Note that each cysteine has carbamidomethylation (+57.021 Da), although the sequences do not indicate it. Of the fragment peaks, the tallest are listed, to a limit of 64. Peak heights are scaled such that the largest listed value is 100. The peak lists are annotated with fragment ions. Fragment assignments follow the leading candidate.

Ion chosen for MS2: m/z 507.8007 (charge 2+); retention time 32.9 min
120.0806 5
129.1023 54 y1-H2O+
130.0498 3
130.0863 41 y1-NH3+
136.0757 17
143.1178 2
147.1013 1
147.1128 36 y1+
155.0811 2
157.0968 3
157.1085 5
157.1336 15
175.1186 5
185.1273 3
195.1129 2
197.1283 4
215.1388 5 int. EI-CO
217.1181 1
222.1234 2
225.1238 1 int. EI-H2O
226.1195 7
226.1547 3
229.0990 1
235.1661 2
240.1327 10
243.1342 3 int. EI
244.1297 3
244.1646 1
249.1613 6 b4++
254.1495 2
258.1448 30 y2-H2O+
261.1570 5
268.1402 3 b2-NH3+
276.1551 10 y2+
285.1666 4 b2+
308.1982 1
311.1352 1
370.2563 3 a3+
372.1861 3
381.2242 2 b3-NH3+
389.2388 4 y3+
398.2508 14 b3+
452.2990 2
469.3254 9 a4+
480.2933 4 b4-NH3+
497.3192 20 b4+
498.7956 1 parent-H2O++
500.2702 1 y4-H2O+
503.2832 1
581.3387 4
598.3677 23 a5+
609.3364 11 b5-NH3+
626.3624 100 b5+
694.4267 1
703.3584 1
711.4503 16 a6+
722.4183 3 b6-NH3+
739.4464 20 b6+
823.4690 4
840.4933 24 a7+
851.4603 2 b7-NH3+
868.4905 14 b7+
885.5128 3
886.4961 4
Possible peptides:
1) RQLVEIEK (prob. 0.99)
Modifications: none
Elemental formula: C44H79N13O14
Precursor error: -0.1 ppm
Backbone bonds with an ion: 6 of 7
Measured neutral mass: 1013.587 Da

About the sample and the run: Proteolytic enzyme: trypsin. Instrument of acquisition: Q Exactive.